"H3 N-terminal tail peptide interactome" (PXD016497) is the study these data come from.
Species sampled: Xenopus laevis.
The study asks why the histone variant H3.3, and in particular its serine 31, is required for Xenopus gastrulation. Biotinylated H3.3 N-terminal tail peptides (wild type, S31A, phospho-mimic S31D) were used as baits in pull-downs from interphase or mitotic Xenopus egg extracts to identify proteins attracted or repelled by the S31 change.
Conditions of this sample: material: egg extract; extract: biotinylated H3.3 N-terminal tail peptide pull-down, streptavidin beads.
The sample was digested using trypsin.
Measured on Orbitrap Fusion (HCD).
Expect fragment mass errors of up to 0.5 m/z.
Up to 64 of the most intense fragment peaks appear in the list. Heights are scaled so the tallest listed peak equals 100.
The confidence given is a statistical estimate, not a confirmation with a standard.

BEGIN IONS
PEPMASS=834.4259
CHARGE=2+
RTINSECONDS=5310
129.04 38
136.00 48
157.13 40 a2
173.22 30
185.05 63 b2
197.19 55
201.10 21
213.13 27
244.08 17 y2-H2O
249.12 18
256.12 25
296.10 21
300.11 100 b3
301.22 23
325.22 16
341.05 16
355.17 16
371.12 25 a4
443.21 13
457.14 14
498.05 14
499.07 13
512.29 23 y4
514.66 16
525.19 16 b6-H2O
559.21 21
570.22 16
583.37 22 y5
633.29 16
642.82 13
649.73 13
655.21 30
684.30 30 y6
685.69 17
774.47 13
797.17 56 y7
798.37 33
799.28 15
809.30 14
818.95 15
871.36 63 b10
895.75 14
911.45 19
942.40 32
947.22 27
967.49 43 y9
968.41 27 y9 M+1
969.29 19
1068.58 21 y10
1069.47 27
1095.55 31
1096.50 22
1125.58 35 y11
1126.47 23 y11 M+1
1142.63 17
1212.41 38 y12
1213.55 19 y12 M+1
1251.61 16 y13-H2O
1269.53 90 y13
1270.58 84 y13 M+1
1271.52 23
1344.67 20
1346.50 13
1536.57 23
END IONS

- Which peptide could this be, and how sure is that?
  * ALDVGSGTGILTACFSR	99%

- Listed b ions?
  b2, b3 and b10.

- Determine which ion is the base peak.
  m/z 300.11 is identified as b3, representing the first 3 residues (ALD), charge 1+.

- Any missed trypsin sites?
  None were missed.

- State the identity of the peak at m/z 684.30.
  m/z: 684.30 | Ion: y6 | Description: the last 6 residues (TACFSR), charge 1+